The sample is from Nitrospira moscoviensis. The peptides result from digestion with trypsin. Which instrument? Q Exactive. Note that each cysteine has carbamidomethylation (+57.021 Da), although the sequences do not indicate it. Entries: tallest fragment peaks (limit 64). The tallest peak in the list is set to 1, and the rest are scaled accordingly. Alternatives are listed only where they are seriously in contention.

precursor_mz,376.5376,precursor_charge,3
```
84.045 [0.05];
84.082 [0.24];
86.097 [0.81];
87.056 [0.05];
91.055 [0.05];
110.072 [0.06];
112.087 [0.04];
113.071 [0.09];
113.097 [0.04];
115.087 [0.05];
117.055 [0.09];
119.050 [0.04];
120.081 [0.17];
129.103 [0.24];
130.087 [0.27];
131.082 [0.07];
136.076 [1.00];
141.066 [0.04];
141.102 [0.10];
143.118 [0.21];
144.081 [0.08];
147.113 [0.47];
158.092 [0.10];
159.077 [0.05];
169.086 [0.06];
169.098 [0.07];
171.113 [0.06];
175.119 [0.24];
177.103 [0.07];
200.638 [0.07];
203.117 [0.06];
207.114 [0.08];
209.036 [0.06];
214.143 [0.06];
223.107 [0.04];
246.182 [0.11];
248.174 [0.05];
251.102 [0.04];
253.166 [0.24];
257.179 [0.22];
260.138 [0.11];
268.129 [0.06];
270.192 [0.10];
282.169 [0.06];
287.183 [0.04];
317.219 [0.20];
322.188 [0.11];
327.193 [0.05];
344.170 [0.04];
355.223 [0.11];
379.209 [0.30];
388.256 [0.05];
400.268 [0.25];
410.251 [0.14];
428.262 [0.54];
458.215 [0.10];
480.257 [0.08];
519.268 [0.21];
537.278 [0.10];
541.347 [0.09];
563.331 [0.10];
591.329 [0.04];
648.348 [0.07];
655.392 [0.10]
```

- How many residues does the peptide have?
  A total of 10 residues.

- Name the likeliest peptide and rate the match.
  LRASYGTGFR
Certainty: secure

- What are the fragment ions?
  175.119 -> y1; 322.188 -> y2; 379.209 -> y3; 480.257 -> y4; 537.278 -> y5; 270.192 -> b2; 428.262 -> b4; 591.329 -> b5; 648.348 -> b6; 158.092 -> y1-NH3; 519.268 -> y5-H2O; 260.138 -> y5-H2O 2+; 253.166 -> b2-NH3; 410.251 -> b4-H2O; 400.268 -> a4; 563.331 -> a5; 131.082 -> int. AS-CO; 141.066 -> int. AS-H2O; 159.077 -> int. AS; 223.107 -> int. SY-CO; 251.102 -> int. SY; 86.097 -> L/I immonium; 112.087 -> R-NH3 immonium; 120.081 -> F immonium; 136.076 -> Y immonium

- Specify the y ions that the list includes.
  y1, y2, y3, y4 and y5.